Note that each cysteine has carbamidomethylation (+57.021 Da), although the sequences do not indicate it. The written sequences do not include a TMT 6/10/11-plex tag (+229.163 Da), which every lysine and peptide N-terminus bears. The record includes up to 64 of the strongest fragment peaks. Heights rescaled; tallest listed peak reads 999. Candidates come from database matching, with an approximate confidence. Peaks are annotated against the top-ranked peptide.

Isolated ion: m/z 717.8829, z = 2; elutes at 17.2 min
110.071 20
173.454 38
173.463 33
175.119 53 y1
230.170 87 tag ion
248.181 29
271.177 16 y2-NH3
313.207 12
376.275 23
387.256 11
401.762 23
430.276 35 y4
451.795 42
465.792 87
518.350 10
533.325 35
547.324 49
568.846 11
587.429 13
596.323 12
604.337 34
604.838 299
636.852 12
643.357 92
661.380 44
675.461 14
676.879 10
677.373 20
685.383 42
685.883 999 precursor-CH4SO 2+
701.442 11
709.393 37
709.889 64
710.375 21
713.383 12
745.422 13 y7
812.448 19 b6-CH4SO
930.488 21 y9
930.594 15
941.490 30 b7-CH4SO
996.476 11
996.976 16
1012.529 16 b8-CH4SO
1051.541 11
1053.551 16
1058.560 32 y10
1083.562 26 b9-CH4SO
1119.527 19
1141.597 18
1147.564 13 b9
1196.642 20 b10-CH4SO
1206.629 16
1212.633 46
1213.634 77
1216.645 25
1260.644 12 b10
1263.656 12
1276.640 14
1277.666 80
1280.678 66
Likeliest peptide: M(ox)QGQSVEAALR
Estimated confidence: highly likely, 90%
Runners-up: none
Elemental formula: C56[13C]4H104N17[15N]O20S | Calculated monoisotopic mass: 1433.7500 Da | Precursor mass error: +0.9 ppm | Matched intensity: 46% | Bonds covered: 6 of 10 | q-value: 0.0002 | Protein match: NF-kappa-B essential modulator (IKBKG, Q9Y6K9) | Protein positions: 204-214 | Taxon: Homo sapiens | Measured neutral mass: 1433.751 Da | Stretches of unproven order: G3-Q4, S5-E7

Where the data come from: Organism of origin: Homo sapiens. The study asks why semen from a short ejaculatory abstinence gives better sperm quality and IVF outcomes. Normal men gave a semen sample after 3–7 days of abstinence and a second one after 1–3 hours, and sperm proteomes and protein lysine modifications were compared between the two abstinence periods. The sample: material: sperm from semen; clinical group: normal. Proteins were subjected to digestion with trypsin. The mass spectrometer used was Orbitrap Fusion, with HCD as the fragmentation method.